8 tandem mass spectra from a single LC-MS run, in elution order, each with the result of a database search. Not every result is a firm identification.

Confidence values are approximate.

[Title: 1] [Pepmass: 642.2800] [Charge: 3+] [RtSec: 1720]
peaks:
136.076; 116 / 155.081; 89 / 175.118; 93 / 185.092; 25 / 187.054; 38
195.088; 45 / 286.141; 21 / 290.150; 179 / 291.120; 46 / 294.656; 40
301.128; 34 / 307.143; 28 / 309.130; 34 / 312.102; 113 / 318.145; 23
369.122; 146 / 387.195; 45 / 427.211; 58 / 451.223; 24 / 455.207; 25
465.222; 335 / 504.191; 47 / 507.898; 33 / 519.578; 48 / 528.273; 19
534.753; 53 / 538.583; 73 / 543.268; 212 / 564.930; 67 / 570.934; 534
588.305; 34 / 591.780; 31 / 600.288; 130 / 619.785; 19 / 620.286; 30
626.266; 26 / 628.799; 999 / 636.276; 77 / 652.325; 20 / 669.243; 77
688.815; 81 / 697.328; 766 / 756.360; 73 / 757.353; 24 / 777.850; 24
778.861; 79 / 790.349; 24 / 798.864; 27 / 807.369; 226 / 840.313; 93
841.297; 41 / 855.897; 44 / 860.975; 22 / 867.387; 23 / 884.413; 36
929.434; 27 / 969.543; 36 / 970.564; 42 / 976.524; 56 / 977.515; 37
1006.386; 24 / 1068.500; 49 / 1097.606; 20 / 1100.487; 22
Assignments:
175.118 y1 +R
588.305 y4 +PC[+57.0215]R
294.656 y4(2+)
387.195 y6(2+) +GQ
451.223 y7(2+) +Q
543.268 y9(2+) +PS
600.288 y10(2+) +N
628.799 y11(2+) +G
697.328 y12(2+) +H
778.861 y13(2+) +Y
807.369 y14(2+) +G
538.583 y14(3+)
855.897 y15(2+) +P
570.934 y15(3+)
312.102 b3 +C[+39.9949]AP
369.122 b4 +G
669.243 b6 +YH
840.313 b8 +GN
286.141 y4-NH3(2+)
756.360 y6-NH3
884.413 y7-NH3
1068.500 y9-NH3
534.753 y9-NH3(2+)
591.780 y10-NH3(2+)
620.286 y11-NH3(2+)
688.815 y12-NH3(2+)
798.864 y14-NH3(2+)
1006.386 b10-H2O
504.191 b10-NH3(2+)
187.054 a2
636.276 parent-H2O(3+)
155.081 internal PG
185.092 internal PS
195.088 internal HG
301.128 internal YH
309.130 internal HGN
318.145 internal PGY
455.207 internal PGYH
626.266 internal PGYHGN
136.076 imm. Y
Proposed sequence: C[+39.9949]APGYHGNPSQGQPC[+57.0215]RR
Probability correct: 0.75
Competing matches: none close

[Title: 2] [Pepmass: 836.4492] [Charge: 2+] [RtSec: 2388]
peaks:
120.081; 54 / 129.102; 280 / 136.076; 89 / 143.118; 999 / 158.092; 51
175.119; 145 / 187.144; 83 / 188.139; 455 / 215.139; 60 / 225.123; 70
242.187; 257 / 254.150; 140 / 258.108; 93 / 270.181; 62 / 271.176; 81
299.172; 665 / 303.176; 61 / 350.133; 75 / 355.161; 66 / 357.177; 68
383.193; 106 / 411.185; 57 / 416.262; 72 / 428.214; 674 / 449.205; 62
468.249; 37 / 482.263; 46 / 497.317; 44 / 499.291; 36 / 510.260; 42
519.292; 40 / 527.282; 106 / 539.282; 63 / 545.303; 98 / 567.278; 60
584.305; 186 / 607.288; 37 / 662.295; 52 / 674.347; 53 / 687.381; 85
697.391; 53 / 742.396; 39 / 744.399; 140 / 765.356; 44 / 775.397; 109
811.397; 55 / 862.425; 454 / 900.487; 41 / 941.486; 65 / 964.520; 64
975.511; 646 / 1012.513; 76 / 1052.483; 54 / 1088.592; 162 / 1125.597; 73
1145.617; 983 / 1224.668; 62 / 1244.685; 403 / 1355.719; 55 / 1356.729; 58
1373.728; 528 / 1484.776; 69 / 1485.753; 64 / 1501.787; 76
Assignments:
175.119 y1 +R
303.176 y2 +Q
416.262 y3 +L
545.303 y4 +E
674.347 y5 +E
775.397 y6 +T
862.425 y7 +S
975.511 y8 +L
1088.592 y9 +I
1145.617 y10 +G
1244.685 y11 +V
1373.728 y12 +E
1501.787 y13 +Q
299.172 b2 +[+57.0215]-LQ
428.214 b3 +E
527.282 b4 +V
584.305 b5 +G
697.391 b6 +I
158.092 y1-NH3
1355.719 y12-H2O
742.396 y13-H2O(2+)
411.185 b3-NH3
510.260 b4-NH3
567.278 b5-NH3
143.118 a1
271.176 a2
499.291 a4
258.108 internal QE
270.181 internal VGI
357.177 internal QEV
1356.729 y12-H2O+i
Proposed sequence: [+57.0215]-LQEVGILSTEELQR
Probability correct: 0.80
Competing matches: none close

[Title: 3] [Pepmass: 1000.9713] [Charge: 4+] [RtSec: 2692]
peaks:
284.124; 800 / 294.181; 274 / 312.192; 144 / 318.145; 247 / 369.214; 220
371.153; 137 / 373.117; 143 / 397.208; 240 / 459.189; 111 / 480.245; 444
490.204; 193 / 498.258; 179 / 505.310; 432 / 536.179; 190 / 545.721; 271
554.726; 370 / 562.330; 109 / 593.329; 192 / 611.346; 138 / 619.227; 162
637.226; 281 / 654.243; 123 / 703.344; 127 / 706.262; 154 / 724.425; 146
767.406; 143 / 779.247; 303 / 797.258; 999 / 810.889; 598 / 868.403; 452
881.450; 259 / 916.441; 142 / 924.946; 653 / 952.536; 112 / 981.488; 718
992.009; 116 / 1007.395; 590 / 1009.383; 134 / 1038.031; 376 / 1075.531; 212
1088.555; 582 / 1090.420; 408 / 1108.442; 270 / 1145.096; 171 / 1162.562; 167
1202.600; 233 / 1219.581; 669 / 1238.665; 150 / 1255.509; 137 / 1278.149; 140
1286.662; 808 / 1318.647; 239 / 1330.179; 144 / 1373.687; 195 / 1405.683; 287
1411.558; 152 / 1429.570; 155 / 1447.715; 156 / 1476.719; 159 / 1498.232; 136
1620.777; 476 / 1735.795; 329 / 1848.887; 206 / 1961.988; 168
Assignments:
505.310 y4
767.406 y6 +FD
881.450 y7 +N
1075.531 y8 +H[+57.0215]
1162.562 y9 +S
1219.581 y10 +G
1318.647 y11 +V
1405.683 y12 +S
703.344 y12(2+)
1476.719 y13 +A
1620.777 y15 +GS
810.889 y15(2+)
1735.795 y16 +D
868.403 y16(2+)
1848.887 y17 +L
924.946 y17(2+)
981.488 y18(2+) +L
1038.031 y19(2+) +I
1088.555 y20(2+) +T
1145.096 y21(2+) +I
1202.600 y22(2+) +D
1286.662 y24(2+) +PA
1330.179 y25(2+) +S
1373.687 y26(2+) +S
373.117 b3 +C[+57.0215]PD
536.179 b4 +Y
637.226 b5 +T
797.258 b6 +C[+57.0215]
1007.395 b8 +PI
1108.442 b9 +T
1255.509 b10 +F
1429.570 b12 +SS
916.441 y17-NH3(2+)
1278.149 y24-NH3(2+)
779.247 b6-H2O
1411.558 b12-H2O
284.124 internal PAD
294.181 internal PIT-H2O
312.192 internal PIT
397.208 internal PADI
498.258 internal PADIT
Proposed sequence: C[+57.0215]PDYTC[+57.0215]PITFSSPADITILLDGSASVGSH[+57.0215]NFDTTKR
Probability correct: 0.85
Competing matches: PC[+57.0215]DYTC[+57.0215]PITFSSPADITILLDGSASVGSH[+57.0215]NFDTTKR (confidence 0.05)
Stretches of unproven order: C1-D3, P7-I8, P13-A14, G22-S23, F31-D32, T33-R36

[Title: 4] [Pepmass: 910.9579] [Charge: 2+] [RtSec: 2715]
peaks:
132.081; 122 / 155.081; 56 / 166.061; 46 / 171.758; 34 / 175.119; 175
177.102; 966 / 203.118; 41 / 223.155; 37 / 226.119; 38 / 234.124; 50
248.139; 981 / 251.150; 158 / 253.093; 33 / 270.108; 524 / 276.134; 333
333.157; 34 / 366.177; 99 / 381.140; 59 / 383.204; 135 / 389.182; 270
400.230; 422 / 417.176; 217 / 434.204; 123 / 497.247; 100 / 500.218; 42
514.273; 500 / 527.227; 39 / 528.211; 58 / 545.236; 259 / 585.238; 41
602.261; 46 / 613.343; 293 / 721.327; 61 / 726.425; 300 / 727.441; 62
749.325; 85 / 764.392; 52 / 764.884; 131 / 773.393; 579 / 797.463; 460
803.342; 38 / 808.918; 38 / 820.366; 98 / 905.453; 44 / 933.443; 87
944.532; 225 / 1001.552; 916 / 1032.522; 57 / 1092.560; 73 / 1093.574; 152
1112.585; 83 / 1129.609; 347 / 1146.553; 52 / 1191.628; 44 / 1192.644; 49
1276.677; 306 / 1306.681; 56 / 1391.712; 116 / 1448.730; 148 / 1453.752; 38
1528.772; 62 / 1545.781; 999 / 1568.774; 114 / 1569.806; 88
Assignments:
175.119 y1 +R
400.230 y3 +PQ
514.273 y4 +N
613.343 y5 +V
726.425 y6 +L
797.463 y7 +A
944.532 y8 +F
1001.552 y9 +G
1129.609 y10 +Q
1276.677 y11 +F
1391.712 y12 +D
1448.730 y13 +G
1545.781 y14 +P
773.393 y14(2+)
808.918 y15(2+) +A
276.134 b2 +[+57.0215]-FA
545.236 b5 +PGD
820.366 b7 +FQ
383.204 y3-NH3
497.247 y4-NH3
1112.585 y10-NH3
764.392 y14-H2O(2+)
764.884 y14-NH3(2+)
527.227 b5-H2O
803.342 b7-NH3
177.102 a1
248.139 a2
155.081 internal PG
226.119 internal PQ
270.108 internal PGD
333.157 internal FQG
417.176 internal PGDF
602.261 internal PGDFQG
Proposed sequence: [+57.0215]-FAPGDFQGFALVNPQR
Probability correct: 0.70
Competing matches: none close

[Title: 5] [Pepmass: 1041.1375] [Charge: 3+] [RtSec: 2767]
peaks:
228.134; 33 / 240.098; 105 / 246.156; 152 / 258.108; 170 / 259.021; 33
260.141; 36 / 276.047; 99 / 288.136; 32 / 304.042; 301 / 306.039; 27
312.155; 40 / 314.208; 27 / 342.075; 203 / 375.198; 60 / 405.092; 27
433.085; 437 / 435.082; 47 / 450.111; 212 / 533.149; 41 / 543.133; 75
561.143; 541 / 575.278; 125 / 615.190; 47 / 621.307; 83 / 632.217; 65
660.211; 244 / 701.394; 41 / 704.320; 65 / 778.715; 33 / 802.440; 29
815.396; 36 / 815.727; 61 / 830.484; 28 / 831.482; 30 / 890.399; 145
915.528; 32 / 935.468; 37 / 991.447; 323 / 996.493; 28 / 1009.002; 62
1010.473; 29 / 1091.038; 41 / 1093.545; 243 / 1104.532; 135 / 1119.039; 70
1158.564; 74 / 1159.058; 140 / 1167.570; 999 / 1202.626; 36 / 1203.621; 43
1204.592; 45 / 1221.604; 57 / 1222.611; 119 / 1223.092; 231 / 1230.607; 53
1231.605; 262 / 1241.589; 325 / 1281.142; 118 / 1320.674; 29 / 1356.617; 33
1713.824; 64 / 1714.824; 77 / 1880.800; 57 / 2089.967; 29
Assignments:
246.156 y2 +AR
375.198 y3 +E
575.278 y5 +AE
704.320 y6 +E
890.399 y7 +W
991.447 y8 +T
1104.532 y9 +L
1241.589 y10 +H
1356.617 y11 +D
1713.824 y14 +PFL
935.468 y15(2+) +R
1009.002 y16(2+) +F
1119.039 y18(2+) +GY
1167.570 y19(2+) +P
1231.605 y20(2+) +Q
1281.142 y21(2+) +V
304.042 b2 +C[+39.9949]C[+57.0215]
433.085 b3 +E
561.143 b4 +Q
660.211 b5 +V
1880.800 b15
1158.564 y19-H2O(2+)
1159.058 y19-NH3(2+)
1223.092 y20-NH3(2+)
543.133 b4-H2O
276.047 a2
405.092 a3
533.149 a4
632.217 a5
228.134 internal QV
240.098 internal EQ-H2O
258.108 internal EQ
260.141 internal TW-CO
288.136 internal TW
1714.824 y14+i
Proposed sequence: C[+39.9949]C[+57.0215]EQVQPGYFRPFLDHLTWEAEEAR
Probability correct: 0.90
Competing matches: none close
Stretches of unproven order: C1-C2, G8-Y9, P12-L14, A21-E22, A24-R25

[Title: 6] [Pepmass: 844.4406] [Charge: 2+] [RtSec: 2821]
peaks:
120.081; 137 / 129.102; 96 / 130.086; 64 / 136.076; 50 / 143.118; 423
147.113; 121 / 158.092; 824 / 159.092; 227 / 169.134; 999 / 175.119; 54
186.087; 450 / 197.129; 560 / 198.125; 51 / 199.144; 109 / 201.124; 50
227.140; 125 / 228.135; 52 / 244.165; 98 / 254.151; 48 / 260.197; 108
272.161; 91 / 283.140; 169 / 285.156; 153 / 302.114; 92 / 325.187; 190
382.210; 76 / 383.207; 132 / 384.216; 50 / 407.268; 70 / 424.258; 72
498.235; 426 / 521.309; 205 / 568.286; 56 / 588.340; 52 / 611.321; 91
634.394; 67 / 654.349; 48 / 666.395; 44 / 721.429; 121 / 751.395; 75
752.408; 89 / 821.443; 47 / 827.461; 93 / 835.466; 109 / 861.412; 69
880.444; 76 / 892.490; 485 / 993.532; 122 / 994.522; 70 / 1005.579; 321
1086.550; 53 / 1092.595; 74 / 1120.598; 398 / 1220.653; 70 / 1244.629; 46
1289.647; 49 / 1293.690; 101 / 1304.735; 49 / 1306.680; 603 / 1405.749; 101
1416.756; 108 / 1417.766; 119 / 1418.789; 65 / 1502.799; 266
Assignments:
147.113 y1 +K
260.197 y2 +L
407.268 y3 +F
521.309 y4 +N
634.394 y5 +L
721.429 y6 +S
835.466 y7 +N
892.490 y8 +G
1005.579 y9 +L
1120.598 y10 +D
1306.680 y11 +W
1405.749 y12 +V
1502.799 y13 +P
186.087 b2 +[+57.0215]-GA
283.140 b3 +P
382.210 b4 +V
568.286 b5 +W
129.102 y1-H2O
130.086 y1-NH3
1289.647 y11-NH3
158.092 a2
169.134 internal PV-CO
197.129 internal PV
201.124 internal SL
228.135 internal LN
285.156 internal LGN
302.114 internal WD
383.207 internal PVW
498.235 internal PVWD
611.321 internal PVWDL
120.081 imm. F
159.092 imm. W
Proposed sequence: [+57.0215]-GAPVWDLGNSLNFLK
Probability correct: 0.70
Competing matches: none close

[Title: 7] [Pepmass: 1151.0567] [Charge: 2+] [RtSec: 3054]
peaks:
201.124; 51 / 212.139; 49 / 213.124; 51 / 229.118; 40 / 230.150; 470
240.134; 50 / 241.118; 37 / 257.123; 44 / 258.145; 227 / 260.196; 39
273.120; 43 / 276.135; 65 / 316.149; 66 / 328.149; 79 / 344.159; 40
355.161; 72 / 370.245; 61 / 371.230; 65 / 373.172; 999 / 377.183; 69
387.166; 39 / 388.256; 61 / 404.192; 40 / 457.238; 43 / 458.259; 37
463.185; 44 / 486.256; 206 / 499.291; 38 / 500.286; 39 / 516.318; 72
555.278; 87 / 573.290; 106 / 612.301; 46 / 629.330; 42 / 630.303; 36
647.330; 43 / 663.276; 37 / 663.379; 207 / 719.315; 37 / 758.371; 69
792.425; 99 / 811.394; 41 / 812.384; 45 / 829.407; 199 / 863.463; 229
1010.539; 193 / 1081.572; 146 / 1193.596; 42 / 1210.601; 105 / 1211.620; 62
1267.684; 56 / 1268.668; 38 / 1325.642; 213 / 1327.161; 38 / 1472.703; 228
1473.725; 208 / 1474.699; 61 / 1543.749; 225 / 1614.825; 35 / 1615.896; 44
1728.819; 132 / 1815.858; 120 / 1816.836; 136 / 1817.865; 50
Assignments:
260.196 y2 +LK
388.256 y3 +Q
516.318 y4 +Q
663.379 y5 +F
792.425 y6 +E
863.463 y7 +A
1010.539 y8 +F
1081.572 y9 +A
1210.601 y10 +E
1325.642 y11 +D
1472.703 y12 +F
1543.749 y13 +A
1728.819 y15 +GQ
1815.858 y16 +S
258.145 b2 +[+57.0215]-SL
373.172 b3 +D
486.256 b4 +L
573.290 b5 +S
630.303 b6 +G
758.371 b7 +Q
829.407 b8 +A
370.245 y3-H2O
371.230 y3-NH3
499.291 y4-NH3
1193.596 y10-NH3
240.134 b2-H2O
355.161 b3-H2O
555.278 b5-H2O
612.301 b6-H2O
811.394 b8-H2O
812.384 b8-NH3
230.150 a2
458.259 a4
201.124 internal LS
229.118 internal LD
257.123 internal QQ
273.120 internal SGQ
276.135 internal FQ
316.149 internal DLS
344.159 internal SGQA
404.192 internal FQQ
463.185 internal AFDE
Proposed sequence: [+57.0215]-SLDLSGQAFDEAFAEFQQLK
Probability correct: 0.70
Competing matches: none close

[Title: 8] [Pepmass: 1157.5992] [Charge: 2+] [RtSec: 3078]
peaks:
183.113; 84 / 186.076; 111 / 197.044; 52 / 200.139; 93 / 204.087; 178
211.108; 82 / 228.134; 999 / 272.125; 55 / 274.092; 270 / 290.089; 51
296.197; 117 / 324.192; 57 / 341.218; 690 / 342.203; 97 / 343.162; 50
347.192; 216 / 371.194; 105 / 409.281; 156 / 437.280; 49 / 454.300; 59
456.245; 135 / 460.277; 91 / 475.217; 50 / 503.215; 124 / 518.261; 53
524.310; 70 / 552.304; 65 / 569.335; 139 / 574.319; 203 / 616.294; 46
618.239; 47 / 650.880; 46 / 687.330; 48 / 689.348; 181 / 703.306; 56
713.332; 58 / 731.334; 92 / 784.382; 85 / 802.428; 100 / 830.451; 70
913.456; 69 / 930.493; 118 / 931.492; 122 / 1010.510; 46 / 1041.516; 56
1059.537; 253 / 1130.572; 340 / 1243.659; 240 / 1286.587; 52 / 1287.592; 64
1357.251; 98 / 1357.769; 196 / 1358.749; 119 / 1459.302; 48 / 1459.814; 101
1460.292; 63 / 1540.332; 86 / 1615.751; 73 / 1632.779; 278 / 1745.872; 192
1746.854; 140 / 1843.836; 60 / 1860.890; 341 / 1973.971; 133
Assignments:
347.192 y3 +AEK
460.277 y4 +I
574.319 y5 +N
689.348 y6 +D
802.428 y7 +L
930.493 y8 +Q
1059.537 y9 +E
1130.572 y10 +A
1243.659 y11 +L
1632.779 y14 +D[-18.0106]YE
1745.872 y15 +L
1860.890 y16 +D
1973.971 y17 +L
228.134 b2 +LN
341.218 b3 +L
454.300 b4 +L
569.335 b5 +D
913.456 y8-NH3
1041.516 y9-H2O
1615.751 y14-NH3
1843.836 y16-NH3
211.108 b2-NH3
324.192 b3-NH3
437.280 b4-NH3
552.304 b5-NH3
200.139 a2
342.203 internal LLD
343.162 internal LDN
371.194 internal EQL
456.245 internal NLLD
503.215 internal LD[-18.0106]YE
931.492 y8+i
Proposed sequence: LNLLDLD[-18.0106]YELAEQLDNIAEK
Probability correct: 0.75
Competing matches: LNLLDLDYE[-18.0106]LAEQLDNIAEK (confidence 0.10)

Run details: The sample was obtained from Sus scrofa domesticus. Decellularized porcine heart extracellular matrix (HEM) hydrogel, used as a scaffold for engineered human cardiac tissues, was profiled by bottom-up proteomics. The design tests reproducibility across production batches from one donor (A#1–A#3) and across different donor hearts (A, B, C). Recorded for this sample: material: decellularized heart extracellular matrix hydrogel. Digestion: trypsin. The measurements used Q Exactive HF as the mass spectrometer and HCD for fragmentation.